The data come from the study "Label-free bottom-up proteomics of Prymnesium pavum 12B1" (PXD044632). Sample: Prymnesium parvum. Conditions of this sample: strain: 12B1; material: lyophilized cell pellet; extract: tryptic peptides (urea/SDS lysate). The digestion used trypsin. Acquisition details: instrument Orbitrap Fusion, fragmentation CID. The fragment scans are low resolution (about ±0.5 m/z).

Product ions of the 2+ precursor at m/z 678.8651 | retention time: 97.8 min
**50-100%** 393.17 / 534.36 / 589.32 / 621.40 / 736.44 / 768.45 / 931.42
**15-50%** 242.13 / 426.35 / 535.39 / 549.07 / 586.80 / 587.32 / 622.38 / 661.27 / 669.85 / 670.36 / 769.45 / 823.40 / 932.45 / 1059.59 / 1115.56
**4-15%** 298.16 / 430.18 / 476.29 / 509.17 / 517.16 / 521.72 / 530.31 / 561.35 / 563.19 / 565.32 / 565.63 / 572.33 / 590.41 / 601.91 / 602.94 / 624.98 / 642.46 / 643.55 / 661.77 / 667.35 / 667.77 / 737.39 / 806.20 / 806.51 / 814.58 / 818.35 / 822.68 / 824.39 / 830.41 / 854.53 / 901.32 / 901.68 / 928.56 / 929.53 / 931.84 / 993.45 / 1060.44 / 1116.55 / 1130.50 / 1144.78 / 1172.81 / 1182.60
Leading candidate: AIIQYFSPYVR (confidence 99%)
Mods: none
Molecular formula: C66H97N15O16
Calculated monoisotopic mass: 1355.7238 Da
Error: -6.0 ppm
Matched intensity: 62%
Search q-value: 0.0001
Protein's organism: Prymnesium parvum
Residues the ladder does not order: P8-V10
Marked peaks: 768.45 (y6); 621.40 (y5); 534.36 (y4); 931.42 (y7); 589.32 (b5); 736.44 (b6); 823.40 (b7); 586.80 (y9²⁺); 769.45 (y6 M+1); 669.85 (precursor-H2O²⁺); 426.35 (b4); 1059.59 (y8); 535.39 (y4 M+1); 622.38 (y5 M+1); 572.33 (b5-NH3); 298.16 (b3); 643.55 (y10²⁺); 824.39 (b7 M+1); 1182.60 (b10); 530.31 (y8²⁺); 1060.44 (y8 M+1); 561.35 (a5); 590.41 (b5 M+1); 737.39 (b6 M+1); 806.51 (b7-NH3)